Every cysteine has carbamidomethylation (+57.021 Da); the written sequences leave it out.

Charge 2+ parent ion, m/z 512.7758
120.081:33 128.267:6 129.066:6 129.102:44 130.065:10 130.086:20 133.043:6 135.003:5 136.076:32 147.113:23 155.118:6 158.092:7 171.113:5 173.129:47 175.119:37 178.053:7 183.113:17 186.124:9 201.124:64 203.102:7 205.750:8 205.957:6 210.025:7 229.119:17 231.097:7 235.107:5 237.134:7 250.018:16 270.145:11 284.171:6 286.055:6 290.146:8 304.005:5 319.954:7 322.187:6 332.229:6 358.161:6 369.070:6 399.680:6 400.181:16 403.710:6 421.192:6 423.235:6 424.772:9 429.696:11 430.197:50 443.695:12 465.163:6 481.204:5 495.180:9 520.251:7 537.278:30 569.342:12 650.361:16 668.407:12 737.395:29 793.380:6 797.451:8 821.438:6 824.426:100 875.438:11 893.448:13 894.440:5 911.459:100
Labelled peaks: 175.119 y1 +R; 322.187 y2 +F; 423.235 y3 +T; 537.278 y4 +N; 650.361 y5 +L; 737.395 y6 +S; 824.426 y7 +S; 911.459 y8 +S; 201.124 b2 +IS; 158.092 y1-17; 520.251 y4-17; 403.710 y7-18^2+; 893.448 y8-18; 894.440 y8-17; 183.113 b2-18; 270.145 b3-18; 173.129 a2; 120.081 imm. F
Best candidate: ISSSLNTFR
Confidence: 99%
Chemical formula: C44H73N13O15 | Monoisotopic mass: 1023.5349 Da | Mass error: +2.1 ppm | Backbone bonds with an ion: 8 of 8 | Protein match: Tubulin-folding cofactor B (TBCB, Q99426) | Residues: 15-23 | Protein's organism: Homo sapiens

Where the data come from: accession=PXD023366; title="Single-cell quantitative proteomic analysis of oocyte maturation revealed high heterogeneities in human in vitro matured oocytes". Sample from Homo sapiens. Single-cell label-free proteomics compared human oocytes at the germinal vesicle (immature) stage with metaphase II oocytes matured in vitro or in vivo, to describe protein changes during maturation and heterogeneity of in vitro matured oocytes. Several oocytes were often taken from the same donor. Sample details: material: oocyte (single cell); time: germinal vesicle stage; treatment: none (immature). Enzyme used for proteolysis: trypsin. Instrument = Q Exactive HF; fragmentation = HCD.